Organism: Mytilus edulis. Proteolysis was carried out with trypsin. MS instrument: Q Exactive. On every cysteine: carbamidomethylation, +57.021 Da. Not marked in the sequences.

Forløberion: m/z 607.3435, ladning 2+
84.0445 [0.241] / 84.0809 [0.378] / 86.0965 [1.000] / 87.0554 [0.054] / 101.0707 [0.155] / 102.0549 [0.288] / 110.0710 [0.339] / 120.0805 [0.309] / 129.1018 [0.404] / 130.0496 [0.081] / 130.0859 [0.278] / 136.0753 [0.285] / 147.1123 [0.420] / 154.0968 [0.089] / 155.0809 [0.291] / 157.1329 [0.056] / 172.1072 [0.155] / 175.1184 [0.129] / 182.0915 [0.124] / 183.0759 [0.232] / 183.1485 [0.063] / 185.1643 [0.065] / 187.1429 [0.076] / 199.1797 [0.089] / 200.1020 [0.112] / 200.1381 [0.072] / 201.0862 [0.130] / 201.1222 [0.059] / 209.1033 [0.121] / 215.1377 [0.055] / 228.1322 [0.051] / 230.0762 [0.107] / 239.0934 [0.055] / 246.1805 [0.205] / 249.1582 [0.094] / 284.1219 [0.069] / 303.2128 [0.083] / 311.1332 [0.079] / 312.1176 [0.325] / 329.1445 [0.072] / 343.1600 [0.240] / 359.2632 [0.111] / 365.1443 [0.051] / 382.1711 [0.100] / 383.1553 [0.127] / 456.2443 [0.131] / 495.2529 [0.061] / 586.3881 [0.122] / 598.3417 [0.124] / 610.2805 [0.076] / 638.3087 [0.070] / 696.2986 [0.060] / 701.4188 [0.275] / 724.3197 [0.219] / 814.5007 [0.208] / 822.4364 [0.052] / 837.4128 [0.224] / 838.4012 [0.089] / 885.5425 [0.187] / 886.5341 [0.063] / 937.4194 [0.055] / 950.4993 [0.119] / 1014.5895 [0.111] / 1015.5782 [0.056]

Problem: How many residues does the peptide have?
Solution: Its length is 11 residues.

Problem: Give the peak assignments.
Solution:
147.1123  y1 +K
246.1805  y2 +V
359.2632  y3 +L
586.3881  y5 +NL
701.4188  y6 +D
814.5007  y7 +L
885.5425  y8 +A
1014.5895  y9 +E
200.1020  b2 +QA
329.1445  b3 +E
129.1018  y1-H2O
130.0859  y1-NH3
182.0915  b2-H2O
183.0759  b2-NH3
311.1332  b3-H2O
312.1176  b3-NH3
382.1711  b4-H2O
383.1553  b4-NH3
495.2529  b5-H2O
610.2805  b6-H2O
724.3197  b7-H2O
837.4128  b8-H2O
838.4012  b8-NH3
950.4993  b9-H2O
101.0707  a1
172.1072  a2
598.3417  parent-H2O^2+
200.1381  int. NL-CO
201.0862  int. AE
228.1322  int. NL
230.0762  int. DN
343.1600  int. LDN
456.2443  int. LDNL
84.0445  Imm-E-H2O
84.0809  Imm-K-NH3
86.0965  Imm-L/I
87.0554  Imm-N
102.0549  Imm-E

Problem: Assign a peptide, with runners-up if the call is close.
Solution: QAEALDNLLVK
Confidence: secure, 99%
Other candidates: none

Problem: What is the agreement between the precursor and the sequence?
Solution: Referenced to the computed m/z of 607.3430, the error is +0.9 ppm.